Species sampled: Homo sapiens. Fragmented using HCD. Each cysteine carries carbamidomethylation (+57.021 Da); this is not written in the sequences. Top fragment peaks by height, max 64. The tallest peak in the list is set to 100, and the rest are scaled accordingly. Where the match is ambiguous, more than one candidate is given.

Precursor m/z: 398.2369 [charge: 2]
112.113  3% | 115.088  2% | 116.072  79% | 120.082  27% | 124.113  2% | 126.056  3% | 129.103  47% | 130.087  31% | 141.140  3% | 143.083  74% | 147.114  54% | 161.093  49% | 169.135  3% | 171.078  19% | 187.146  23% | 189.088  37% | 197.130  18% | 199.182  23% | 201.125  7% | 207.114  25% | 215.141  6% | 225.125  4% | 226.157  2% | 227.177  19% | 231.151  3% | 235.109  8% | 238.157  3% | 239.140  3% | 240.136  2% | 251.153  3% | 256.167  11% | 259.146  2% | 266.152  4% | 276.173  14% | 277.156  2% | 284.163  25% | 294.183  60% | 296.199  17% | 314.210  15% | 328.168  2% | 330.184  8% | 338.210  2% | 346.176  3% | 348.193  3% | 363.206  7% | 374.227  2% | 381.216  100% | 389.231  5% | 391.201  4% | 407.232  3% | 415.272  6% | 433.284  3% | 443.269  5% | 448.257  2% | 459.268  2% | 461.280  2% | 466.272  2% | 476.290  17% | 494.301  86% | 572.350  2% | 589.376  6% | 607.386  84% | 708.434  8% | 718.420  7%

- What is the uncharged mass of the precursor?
  Neutral mass: 794.459 Da; formula: (m/z − 1.00728) × 2.

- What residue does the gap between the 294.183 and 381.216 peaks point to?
  The gap equals 87.033 and corresponds to serine (S), which has a residue mass of 87.032.

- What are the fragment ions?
  * 147.114 = y1
* 294.183 = y2
* 381.216 = y3
* 494.301 = y4
* 607.386 = y5
* 708.434 = y6
* 189.088 = b2
* 129.103 = y1-H2O
* 130.087 = y1-NH3
* 276.173 = y2-H2O
* 277.156 = y2-NH3
* 363.206 = y3-H2O
* 476.290 = y4-H2O
* 239.140 = y4-NH3^2
* 589.376 = y5-H2O
* 171.078 = b2-H2O
* 284.163 = b3-H2O
* 161.093 = a2
* 389.231 = p-H2O^2
* 187.146 = internal TL-CO
* 197.130 = internal TL-H2O
* 199.182 = internal LL-CO
* 201.125 = internal LS
* 207.114 = internal SF-CO
* 215.141 = internal TL
* 227.177 = internal LL
* 235.109 = internal SF
* 296.199 = internal LLS-H2O
* 314.210 = internal LLS
* 330.184 = internal LSF-H2O
* 348.193 = internal LSF
* 461.280 = internal LLSF
* 120.082 = imm. F

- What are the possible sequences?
  1. STLLSFK 0.99